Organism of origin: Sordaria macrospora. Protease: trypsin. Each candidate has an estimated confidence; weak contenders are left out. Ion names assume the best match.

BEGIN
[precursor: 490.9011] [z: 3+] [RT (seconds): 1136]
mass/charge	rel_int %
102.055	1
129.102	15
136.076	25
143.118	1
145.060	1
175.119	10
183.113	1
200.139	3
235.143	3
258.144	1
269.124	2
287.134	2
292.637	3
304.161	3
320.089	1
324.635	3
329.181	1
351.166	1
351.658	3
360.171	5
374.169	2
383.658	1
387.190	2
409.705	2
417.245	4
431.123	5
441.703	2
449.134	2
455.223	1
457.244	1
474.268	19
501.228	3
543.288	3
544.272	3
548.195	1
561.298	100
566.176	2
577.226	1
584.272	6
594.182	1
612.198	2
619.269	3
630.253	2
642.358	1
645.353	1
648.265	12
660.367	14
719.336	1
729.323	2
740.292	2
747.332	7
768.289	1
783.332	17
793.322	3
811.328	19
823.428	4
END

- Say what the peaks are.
  175.12 y1 +R
304.16 y2 +E
417.25 y3 +L
474.27 y4 +G
561.30 y5 +S
660.37 y6 +V
823.43 y7 +Y
200.14 b2 +AK
329.18 b3 +E
501.23 b5 +GD
648.27 b6 +M[Oxidation]
324.64 b6^2
811.33 b7 +Y
584.27 b11^2
287.13 y2-NH3
457.24 y4-NH3
543.29 y5-H2O
544.27 y5-NH3
642.36 y6-H2O
183.11 b2-NH3
630.25 b6-H2O
747.33 b7-CH4SO
793.32 b7-H2O
783.33 a7
145.06 SG internal
258.14 KE internal
320.09 GDM[Oxidation] internal
387.19 SGLE internal
449.13 EGDM[Oxidation] internal
102.06 immonium E
136.08 immonium Y

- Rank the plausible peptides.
  1) AKEGDM[Oxidation]YVSGLER (prob. 0.98)